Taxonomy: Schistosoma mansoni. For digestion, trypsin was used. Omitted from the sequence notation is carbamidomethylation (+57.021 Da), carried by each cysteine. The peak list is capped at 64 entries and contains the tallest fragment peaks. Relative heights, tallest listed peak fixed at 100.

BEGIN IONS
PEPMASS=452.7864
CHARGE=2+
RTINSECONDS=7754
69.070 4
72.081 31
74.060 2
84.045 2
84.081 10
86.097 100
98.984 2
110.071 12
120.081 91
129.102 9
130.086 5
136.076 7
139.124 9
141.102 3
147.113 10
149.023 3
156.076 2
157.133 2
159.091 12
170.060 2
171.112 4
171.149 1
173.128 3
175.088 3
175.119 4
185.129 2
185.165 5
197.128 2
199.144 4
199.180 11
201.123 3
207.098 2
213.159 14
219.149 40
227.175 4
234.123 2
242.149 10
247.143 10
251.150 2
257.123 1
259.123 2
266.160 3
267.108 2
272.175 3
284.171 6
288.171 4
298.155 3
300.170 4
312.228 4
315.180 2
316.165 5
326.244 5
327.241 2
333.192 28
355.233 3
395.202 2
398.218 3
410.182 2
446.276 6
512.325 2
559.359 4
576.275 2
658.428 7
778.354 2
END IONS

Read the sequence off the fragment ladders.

Given a precursor m/z of 452.7864 and a charge of 2+, the neutral mass equals 903.558 Da.

y series, C-terminal end first, starting from the mass of water plus a proton (19.018):
y1 147.113: +128.095 = K
y2 333.192: +186.079 = W
y3 446.276: +113.084 = L/I
y4 559.359: +113.083 = L/I
y5 658.428: +99.069 = V
The last y ion falls 246.14 short of MH+, which corresponds to a gap that fits F + V (order open)

Putting the steps together: {246.14}VLLWK. This is not a full sequence. Read L as L or I.

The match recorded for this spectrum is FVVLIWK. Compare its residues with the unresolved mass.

- FV: calculated 246.137, observed 246.14
Peptide mass: 903.558 Da (calculated).

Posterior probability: 99%
Ions assigned: 86.097 [immonium L/I]; 120.081 [immonium F]; 219.149 [a2]; 72.081 [immonium V]; 333.192 [y2]; 213.159 [internal VL]; 159.091 [immonium W]; 199.180 [internal LI-CO]; 247.143 [b2]; 84.081 [immonium K-NH3]; 147.113 [y1]; 129.102 [y1-H2O]; 658.428 [y5]; 446.276 [y3]; 185.165 [internal VL-CO]; 130.086 [y1-NH3]; 316.165 [y2-NH3]; 326.244 [internal VLI]; 199.144 [internal VV]; 300.170 [internal IW]; 559.359 [y4]; 312.228 [internal VVL]; 227.175 [internal LI]; 272.175 [internal IW-CO]; 315.180 [y2-H2O]; 512.325 [internal VLIW]; 171.149 [internal VV-CO]